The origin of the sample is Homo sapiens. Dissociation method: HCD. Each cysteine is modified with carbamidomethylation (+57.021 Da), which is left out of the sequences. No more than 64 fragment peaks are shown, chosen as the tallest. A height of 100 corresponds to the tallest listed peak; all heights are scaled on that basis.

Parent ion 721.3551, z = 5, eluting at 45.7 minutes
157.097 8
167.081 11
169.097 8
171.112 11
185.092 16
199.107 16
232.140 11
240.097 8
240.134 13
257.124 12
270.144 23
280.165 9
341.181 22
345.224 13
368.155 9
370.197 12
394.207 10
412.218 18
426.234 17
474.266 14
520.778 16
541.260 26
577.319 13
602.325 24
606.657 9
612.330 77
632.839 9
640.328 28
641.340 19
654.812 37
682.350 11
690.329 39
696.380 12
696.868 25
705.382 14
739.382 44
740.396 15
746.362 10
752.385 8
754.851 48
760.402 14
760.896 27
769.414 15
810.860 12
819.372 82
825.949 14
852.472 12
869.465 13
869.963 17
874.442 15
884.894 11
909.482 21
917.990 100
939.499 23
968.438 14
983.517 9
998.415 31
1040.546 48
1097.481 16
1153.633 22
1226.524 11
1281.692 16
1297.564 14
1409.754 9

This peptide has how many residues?
The peptide has 33 residues.

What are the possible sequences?
[Acetyl]-TPAAAEVPREDSNAGEMPSLQQQITSLHQELGR [high]

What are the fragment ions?
mz,ion
917.99,y16++
819.37,b16++
612.33,y16+++
1040.55,y9
754.85,b15++
739.38,y6
760.90,y13-NH3++
696.87,y12-NH3++
602.33,y5
939.50,y8
1153.63,y10
909.48,y16-NH3++
426.23,internal-PSLQ
869.96,y15++ 13C
185.09,internal-PS
1281.69,y11
520.78,y9++
769.41,y13++
474.27,y4
760.40,y13-H2O++
705.38,y12++
825.95,y14++
240.13,internal-PAA
869.47,y15++
345.22,y3
577.32,y10++
810.86,b16-NH3++
257.12,internal-QQ
370.20,y6++
852.47,y7
171.11,internal-LG
232.14,y2
167.08,internal-PS-H2O
884.89,b17++
682.35,internal-PSLQQQ
632.84,y11-NH3++
983.52,y17++
1409.75,y12
169.10,internal-PA
157.10,internal-PS-CO